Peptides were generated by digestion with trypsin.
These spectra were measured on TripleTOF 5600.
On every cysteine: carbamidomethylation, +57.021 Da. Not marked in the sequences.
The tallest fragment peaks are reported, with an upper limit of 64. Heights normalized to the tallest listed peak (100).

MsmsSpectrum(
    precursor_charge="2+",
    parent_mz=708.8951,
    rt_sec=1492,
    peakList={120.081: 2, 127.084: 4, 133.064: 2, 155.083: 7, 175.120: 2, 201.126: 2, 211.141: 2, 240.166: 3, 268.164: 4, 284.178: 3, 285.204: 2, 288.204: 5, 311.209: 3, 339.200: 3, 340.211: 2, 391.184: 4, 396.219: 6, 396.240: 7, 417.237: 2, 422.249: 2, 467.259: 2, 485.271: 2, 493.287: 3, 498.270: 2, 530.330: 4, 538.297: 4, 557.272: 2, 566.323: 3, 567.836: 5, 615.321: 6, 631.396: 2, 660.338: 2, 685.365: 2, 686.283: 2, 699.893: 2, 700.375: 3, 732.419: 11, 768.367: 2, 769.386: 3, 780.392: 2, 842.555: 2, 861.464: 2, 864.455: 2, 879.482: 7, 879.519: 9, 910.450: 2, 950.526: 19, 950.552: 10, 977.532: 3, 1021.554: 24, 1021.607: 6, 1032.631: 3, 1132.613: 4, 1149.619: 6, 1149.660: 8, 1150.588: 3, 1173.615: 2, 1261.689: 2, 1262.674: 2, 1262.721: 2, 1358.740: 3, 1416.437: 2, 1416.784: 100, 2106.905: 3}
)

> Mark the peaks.
175.120 [y1 +R]; 288.204 [y2 +L]; 417.237 [y3 +E]; 530.330 [y4 +L]; 631.396 [y5 +T]; 732.419 [y6 +T]; 879.482 [y7 +F]; 950.526 [y8 +A]; 1021.554 [y9 +A]; 1149.619 [y10 +Q]; 1262.721 [y11 +L]; 155.083 [b2 +GP]; 268.164 [b3 +L]; 396.219 [b4 +Q]; 467.259 [b5 +A]; 538.297 [b6 +A]; 685.365 [b7 +F]; 861.464 [y7-H2O]; 1132.613 [y10-NH3]; 566.323 [y10-H2O++]; 769.386 [b8-NH3]; 127.084 [a2]; 240.166 [a3]; 699.893 [parent-H2O++]; 700.375 [parent-NH3++]; 1416.784 [parent]; 339.200 [int PLQ]; 120.081 [imm. F]

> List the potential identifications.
{"GPLQAAFTTLELR": 0.99}

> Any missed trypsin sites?
No missed sites.

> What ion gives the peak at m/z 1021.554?
The signal at m/z 1021.554 is annotated y9: the last 9 residues (AAFTTLELR), charge 1+.

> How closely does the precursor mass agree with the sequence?
From the calculated m/z, 708.8959, an error of -1.1 ppm follows.